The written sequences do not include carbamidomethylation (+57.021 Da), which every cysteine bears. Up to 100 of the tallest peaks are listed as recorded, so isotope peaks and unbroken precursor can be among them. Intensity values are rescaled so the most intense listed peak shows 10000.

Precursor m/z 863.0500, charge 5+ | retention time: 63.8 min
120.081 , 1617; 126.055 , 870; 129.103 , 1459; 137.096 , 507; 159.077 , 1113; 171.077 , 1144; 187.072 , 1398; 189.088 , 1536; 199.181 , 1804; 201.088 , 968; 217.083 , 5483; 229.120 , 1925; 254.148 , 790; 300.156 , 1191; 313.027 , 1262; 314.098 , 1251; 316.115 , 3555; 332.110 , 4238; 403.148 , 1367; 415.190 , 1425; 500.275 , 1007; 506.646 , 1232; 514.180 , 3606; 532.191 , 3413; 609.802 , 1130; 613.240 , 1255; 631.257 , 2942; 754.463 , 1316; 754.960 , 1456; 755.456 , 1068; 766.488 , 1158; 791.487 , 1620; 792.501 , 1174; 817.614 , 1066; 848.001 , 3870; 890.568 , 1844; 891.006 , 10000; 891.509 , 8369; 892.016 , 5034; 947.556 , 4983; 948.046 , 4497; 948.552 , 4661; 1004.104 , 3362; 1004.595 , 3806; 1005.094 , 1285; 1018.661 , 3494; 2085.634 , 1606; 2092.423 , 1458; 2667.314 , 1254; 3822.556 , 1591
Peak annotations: 891.006 y16++, 891.509 y16++ M+1, 217.083 b2, 892.016 y16++ M+2, 947.556 y17++, 332.110 b3, 514.180 b5-H2O, 316.115 internal EDA, 1018.661 y8, 532.191 b5, 1004.104 y18++, 631.257 b6, 229.120 internal EV, 890.568 y7, 791.487 y6, 120.081 imm(F), 189.088 a2, 129.103 y1-H2O, 754.960 y13++ M+1, 187.072 internal DA, 403.148 b4, 754.463 y13++, 613.240 b6-H2O, 314.098 b3-H2O, 300.156 internal AEV, 159.077 internal SA, 755.456 y13++ M+2, 201.088 internal AE
Candidates, best first:
- SEDAEVLDATPSGIMKTDN[Deamidated]TEVLLSADFTGAIKVFVNKRK	0.75
- SEDAEVLDATPSGIMKTDNTEVLLSADFTGAIKVFVNKRK via the M+1 peak	0.15
The extra dalton could be deamidation or an isotope peak.
Protein: WD repeat-containing protein 44 (WDR44, Q5JSH3) | Organism: Homo sapiens | Precursor neutral mass: 4310.214 Da

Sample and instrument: The sample was taken from Homo sapiens. Proteins were digested with trypsin. The technique used to fragment the peptides was HCD.